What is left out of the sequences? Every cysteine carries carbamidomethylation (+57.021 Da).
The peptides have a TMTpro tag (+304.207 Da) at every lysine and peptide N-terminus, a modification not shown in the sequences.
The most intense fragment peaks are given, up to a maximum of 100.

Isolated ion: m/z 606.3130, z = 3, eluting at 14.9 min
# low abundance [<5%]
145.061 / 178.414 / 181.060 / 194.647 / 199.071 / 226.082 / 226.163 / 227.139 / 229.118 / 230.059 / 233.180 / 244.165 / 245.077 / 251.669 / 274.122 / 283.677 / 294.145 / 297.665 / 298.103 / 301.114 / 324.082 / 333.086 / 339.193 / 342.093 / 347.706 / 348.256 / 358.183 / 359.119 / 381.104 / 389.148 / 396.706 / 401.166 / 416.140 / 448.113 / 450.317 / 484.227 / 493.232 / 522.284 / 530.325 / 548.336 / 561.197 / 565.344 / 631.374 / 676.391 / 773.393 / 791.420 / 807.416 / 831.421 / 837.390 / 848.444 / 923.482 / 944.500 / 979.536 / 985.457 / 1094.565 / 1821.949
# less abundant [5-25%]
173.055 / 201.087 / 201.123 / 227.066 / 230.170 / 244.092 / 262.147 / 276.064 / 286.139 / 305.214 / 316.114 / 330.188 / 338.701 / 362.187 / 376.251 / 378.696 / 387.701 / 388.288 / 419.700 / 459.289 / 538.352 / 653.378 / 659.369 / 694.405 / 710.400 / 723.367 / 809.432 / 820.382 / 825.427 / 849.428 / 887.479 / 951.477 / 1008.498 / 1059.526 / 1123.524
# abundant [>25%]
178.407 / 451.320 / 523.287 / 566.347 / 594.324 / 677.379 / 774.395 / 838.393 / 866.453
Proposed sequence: AM[Oxidation]AEDLGDQDK 0.99
Intensity explained: 71% | Bonds covered: 10 of 10 | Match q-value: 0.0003 | From protein: RNA polymerase-associated protein RTF1 homolog (RTF1, Q92541) | Protein positions: 521-531 | Protein's organism: Homo sapiens | Precursor neutral mass: 1815.917 Da | Order not shown by the fragments: none
Peak annotations:
| m/z | ion |
|---|---|
| 145.061 | int(GD-CO) |
| 173.055 | int(GD) |
| 201.087 | int(AE) |
| 201.123 | int(DL-CO) |
| 226.163 | y1 2+ |
| 227.066 | int(ED-H2O) |
| 229.118 | int(DL) |
| 244.092 | int(DQ) |
| 245.077 | int(ED) |
| 283.677 | y2 2+ |
| 286.139 | int(DLG) |
| 298.103 | int(AED-H2O) |
| 301.114 | int(GDQ) |
| 305.214 | cleaved tag |
| 316.114 | int(AED) |
| 338.701 | y3-H2O 2+ |
| 339.193 | y3-NH3 2+ |
| 347.706 | y3 2+ |
| 348.256 | a1 |
| 359.119 | int(DQD) |
| 376.251 | b1 |
| 396.706 | y4-NH3 2+ |
| 401.166 | int(DLGD) |
| 416.140 | int(GDQD) |
| 451.320 | y1 |
| 459.289 | b2-CH4SO |
| 523.287 | b2 |
| 530.325 | b3-CH4SO |
| 548.336 | y2-H2O |
| 566.347 | y2 |
| 594.324 | b3 |
| 659.369 | b4-CH4SO |
| 676.391 | y3-H2O |
| 677.379 | y3-NH3 |
| 694.405 | y3 |
| 723.367 | b4 |
| 774.395 | b5-CH4SO |
| 791.420 | y4-H2O |
| 809.432 | y4 |
| 820.382 | b5-H2O |
| 838.393 | b5 |
| 848.444 | y5-H2O |
| 849.428 | y5-NH3 |
| 866.453 | y5 |
| 887.479 | b6-CH4SO |
| 923.482 | a6 |
| 944.500 | b7-CH4SO |
| 951.477 | b6 |
| 979.536 | y6 |
| 1008.498 | b7 |
| 1059.526 | b8-CH4SO |
| 1094.565 | y7 |
| 1123.524 | b8 |

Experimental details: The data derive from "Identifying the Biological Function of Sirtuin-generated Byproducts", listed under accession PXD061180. Organism(s): Homo sapiens. Sample details: strain: HCT116; material: cell lysate; extract: soluble fraction after 48-58 °C heat gradient; multiplexed treatments: water control, O-acetyl-ADP-ribose, ADP-ribose, nicotinamide, NAD, AMP (1 mM each). Digestion protease: trypsin. Instrument: Orbitrap Fusion Lumos, HCD.